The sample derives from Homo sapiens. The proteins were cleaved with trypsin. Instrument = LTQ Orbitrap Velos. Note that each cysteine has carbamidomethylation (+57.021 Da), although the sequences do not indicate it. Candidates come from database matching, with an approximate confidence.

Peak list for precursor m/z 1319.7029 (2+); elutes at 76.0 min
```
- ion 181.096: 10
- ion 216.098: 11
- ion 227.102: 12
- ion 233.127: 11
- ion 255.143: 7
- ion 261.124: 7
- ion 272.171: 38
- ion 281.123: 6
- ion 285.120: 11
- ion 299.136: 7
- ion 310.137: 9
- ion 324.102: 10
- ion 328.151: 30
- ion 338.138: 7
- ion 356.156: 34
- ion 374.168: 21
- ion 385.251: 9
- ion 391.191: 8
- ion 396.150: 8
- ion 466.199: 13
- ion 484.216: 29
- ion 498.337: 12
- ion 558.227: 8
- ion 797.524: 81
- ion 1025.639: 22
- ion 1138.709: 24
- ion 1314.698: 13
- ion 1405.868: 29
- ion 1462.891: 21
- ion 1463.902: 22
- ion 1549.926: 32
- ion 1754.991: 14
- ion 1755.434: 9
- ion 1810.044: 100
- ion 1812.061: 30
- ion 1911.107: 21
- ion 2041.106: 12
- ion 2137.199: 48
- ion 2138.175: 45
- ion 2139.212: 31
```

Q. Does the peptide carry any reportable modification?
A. No, none to report.

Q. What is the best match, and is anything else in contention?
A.
1) TGGSAQPETPYSGPGLLIDSLVLLPR 0.99

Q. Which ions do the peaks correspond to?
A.
m/z 216.098: b3
m/z 227.102: int PE
m/z 233.127: int PY-CO
m/z 255.143: y2-NH3
m/z 261.124: int PY
m/z 272.171: y2
m/z 285.120: b4-H2O
m/z 299.136: int SGPG
m/z 310.137: int PET-H2O
m/z 328.151: int PET
m/z 356.156: b5-H2O
m/z 374.168: b5
m/z 385.251: y3
m/z 484.216: b6-H2O
m/z 498.337: y4
m/z 797.524: y7
m/z 1025.639: y9
m/z 1138.709: y10
m/z 1405.868: y13
m/z 1462.891: y14
m/z 1463.902: y14 isotope
m/z 1549.926: y15
m/z 1810.044: y17
m/z 1911.107: y18
m/z 2137.199: y20